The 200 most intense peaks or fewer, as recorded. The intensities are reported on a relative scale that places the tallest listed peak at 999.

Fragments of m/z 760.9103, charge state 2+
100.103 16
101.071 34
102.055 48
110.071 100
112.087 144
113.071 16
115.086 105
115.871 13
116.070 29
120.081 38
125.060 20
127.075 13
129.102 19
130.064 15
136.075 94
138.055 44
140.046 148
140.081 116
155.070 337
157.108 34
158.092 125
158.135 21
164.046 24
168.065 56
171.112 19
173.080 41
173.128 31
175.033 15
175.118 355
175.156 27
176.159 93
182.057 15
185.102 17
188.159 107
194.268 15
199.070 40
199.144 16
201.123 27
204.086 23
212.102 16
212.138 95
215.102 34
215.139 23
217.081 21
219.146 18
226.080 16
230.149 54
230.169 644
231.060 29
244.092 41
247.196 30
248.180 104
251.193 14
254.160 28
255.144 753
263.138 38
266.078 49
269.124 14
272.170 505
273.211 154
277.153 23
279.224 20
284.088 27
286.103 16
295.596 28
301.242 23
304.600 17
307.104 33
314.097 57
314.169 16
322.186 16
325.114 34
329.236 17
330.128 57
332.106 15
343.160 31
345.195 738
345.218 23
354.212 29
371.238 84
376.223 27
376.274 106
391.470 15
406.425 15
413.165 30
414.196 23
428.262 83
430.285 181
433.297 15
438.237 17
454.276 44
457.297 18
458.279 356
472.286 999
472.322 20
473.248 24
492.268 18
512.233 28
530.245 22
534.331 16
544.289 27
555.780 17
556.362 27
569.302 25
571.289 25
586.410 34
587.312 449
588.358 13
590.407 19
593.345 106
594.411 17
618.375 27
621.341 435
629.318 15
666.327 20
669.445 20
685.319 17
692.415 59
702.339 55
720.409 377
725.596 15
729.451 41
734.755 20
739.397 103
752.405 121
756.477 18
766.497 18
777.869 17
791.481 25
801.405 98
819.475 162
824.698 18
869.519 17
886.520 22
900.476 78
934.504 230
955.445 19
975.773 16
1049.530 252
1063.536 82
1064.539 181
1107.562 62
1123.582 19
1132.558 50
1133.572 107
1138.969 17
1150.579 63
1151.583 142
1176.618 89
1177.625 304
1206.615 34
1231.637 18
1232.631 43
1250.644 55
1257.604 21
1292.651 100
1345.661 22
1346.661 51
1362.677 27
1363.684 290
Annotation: 112.087 [imm R-NH3], 136.075 [imm Y], 157.108 [y1-H2O], 158.092 [y1-NH3], 173.128 [internal-TV-CO], 175.118 [y1], 199.070 [internal-DT-H2O], 199.144 [internal-VV], 201.123 [internal-TV], 215.102 [internal-VD], 217.081 [internal-DT], 230.169 [intact tag], 231.060 [internal-DD], 254.160 [y2-H2O], 255.144 [y2-NH3], 263.138 [internal-YV], 272.170 [y2], 277.153 [internal-LY], 314.097 [internal-DDT-H2O], 314.169 [internal-VVD], 330.128 [internal-VDD], 332.106 [internal-DDT], 343.160 [y6-NH3 2+], 345.195 [b1], 354.212 [y3-NH3], 371.238 [y3], 376.223 [internal-LYV], 430.285 [a2], 454.276 [y4-H2O], 458.279 [b2], 472.286 [y4], 569.302 [y5-H2O], 587.312 [y5], 593.345 [a3], 621.341 [b3], 692.415 [a4], 702.339 [y6], 720.409 [b4], 791.481 [a5], 801.405 [y7], 819.475 [b5], 900.476 [y8], 934.504 [b6], 1049.530 [b7], 1063.536 [y9], 1132.558 [b8-H2O], 1150.579 [b8], 1176.618 [y10], 1231.637 [b9-H2O]
Sequence: [TMT6plex]-DLYVVDDTVPR, probability 0.99
PTMs: a TMT 6/10/11-plex tag on the N-terminus
Elemental formula: C65[13C]4H110N15[15N]O22
Calculated monoisotopic mass: 1519.8085 Da
Mass error: -1.6 ppm
Bonds covered: 10 of 10
Stretches of unproven order: none

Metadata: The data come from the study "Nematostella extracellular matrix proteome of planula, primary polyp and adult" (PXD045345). The sample analysed here came from Nematostella vectensis. Experimental condition: material: decellularized mesoglea (extracellular matrix). The protease here was trypsin. Which instrument? Q Exactive.